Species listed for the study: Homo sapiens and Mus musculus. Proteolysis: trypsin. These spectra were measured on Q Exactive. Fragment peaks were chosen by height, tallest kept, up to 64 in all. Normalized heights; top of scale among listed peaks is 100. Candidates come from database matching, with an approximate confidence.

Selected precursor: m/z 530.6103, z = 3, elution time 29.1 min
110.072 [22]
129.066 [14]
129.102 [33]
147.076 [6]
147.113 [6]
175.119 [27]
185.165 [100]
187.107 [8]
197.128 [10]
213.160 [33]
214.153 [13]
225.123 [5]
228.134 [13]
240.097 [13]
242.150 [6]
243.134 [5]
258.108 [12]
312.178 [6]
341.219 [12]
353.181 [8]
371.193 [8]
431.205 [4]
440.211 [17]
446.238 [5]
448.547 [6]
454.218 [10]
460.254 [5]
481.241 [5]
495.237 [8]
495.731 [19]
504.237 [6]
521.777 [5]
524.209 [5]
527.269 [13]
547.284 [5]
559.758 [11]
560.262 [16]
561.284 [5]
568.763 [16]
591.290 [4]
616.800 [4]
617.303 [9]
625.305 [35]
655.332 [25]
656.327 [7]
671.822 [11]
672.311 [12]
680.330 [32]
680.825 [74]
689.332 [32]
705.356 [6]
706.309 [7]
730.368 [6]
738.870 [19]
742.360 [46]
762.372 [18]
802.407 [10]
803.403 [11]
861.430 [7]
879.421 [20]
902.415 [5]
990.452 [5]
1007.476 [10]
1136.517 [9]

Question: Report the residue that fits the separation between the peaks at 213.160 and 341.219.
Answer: Delta = 128.059; match: glutamine (Q) (residue mass 128.059).

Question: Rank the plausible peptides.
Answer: IVQIEQHSGASQHR, 99%

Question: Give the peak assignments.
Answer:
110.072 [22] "Imm-H"
129.066 [14] "int. GA"
129.102 [33] "?"
147.076 [6] "?"
147.113 [6] "?"
175.119 [27] "y1"
185.165 [100] "a2"
187.107 [8] "?"
197.128 [10] "?"
213.160 [33] "b2"
214.153 [13] "int. QI-28"
225.123 [5] "int. IE-18"
228.134 [13] "int. VQ"
240.097 [13] "int. EQ-18"
242.150 [6] "int. QI"
243.134 [5] "int. IE"
258.108 [12] "int. EQ"
312.178 [6] "y2"
341.219 [12] "b3"
353.181 [8] "int. QIE-18"
371.193 [8] "int. QIE"
431.205 [4] "y8-18^2"
440.211 [17] "y8^2"
446.238 [5] "?"
448.547 [6] "?"
454.218 [10] "?"
460.254 [5] "?"
481.241 [5] "?"
495.237 [8] "y9-18^2"
495.731 [19] "y9-17^2"
504.237 [6] "y9^2"
521.777 [5] "?"
524.209 [5] "?"
527.269 [13] "y4"
547.284 [5] "?"
559.758 [11] "y10-18^2"
560.262 [16] "?"
561.284 [5] "?"
568.763 [16] "y10^2"
591.290 [4] "?"
616.800 [4] "?"
617.303 [9] "?"
625.305 [35] "y11^2"
655.332 [25] "y6"
656.327 [7] "?"
671.822 [11] "?"
672.311 [12] "?"
680.330 [32] "y12-18^2"
680.825 [74] "y12-17^2"
689.332 [32] "y12^2"
705.356 [6] "?"
706.309 [7] "?"
730.368 [6] "?"
738.870 [19] "y13^2"
742.360 [46] "y7"
762.372 [18] "?"
802.407 [10] "?"
803.403 [11] "?"
861.430 [7] "?"
879.421 [20] "y8"
902.415 [5] "?"
990.452 [5] "y9-17"
1007.476 [10] "y9"
1136.517 [9] "y10"

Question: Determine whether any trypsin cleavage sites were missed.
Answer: Missed sites: 0.